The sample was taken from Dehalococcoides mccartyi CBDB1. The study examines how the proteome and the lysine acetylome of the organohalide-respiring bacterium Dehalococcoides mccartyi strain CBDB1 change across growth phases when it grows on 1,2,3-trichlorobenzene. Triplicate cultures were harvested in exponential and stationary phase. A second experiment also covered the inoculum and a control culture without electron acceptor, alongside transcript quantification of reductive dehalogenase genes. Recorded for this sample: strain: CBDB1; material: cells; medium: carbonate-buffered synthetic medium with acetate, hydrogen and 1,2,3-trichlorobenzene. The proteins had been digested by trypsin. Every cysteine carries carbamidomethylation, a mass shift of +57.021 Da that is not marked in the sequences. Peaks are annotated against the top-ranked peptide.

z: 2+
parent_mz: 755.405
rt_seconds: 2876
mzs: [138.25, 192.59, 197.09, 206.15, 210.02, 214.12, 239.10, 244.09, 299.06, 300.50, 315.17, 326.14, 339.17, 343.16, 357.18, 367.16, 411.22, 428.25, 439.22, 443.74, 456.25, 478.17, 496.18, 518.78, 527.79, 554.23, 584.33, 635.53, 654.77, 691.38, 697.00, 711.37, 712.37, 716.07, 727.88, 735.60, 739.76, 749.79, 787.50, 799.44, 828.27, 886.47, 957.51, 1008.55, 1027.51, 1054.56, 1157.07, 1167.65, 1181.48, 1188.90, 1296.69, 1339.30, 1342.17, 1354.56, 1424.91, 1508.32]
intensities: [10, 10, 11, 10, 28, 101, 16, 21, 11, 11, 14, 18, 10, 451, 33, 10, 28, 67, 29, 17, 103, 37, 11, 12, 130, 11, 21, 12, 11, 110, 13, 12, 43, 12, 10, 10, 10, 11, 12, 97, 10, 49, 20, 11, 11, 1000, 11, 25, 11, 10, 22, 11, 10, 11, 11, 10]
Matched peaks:
799.44  y8
886.47  y9
443.74  y9^2
957.51  y10
1054.56  y11
527.79  y11^2
1167.65  y12
584.33  y12^2
1296.69  y13
214.12  b2
343.16  b3
456.25  b4
711.37  b7
518.78  y11-H2O^2
197.09  b2-NH3
326.14  b3-NH3
439.22  b4-NH3
315.17  a3
428.25  a4
244.09  NE internal
339.17  NEI-H2O internal
357.18  NEI internal
411.22  EIPA internal
Interpretation: VNEIPASPNGSGIVR 90%
Modified residues: none
Chemical formula: C64H108N20O22
Calculated mass: 1508.7947 Da
Matched intensity: 81%
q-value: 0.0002
Protein: Conserved domain protein (cbdbA971, A0A916KMM7)
Residues: 243-257
Precursor neutral mass: 1508.795 Da
Order not shown by the fragments: V1-N2, P8-R15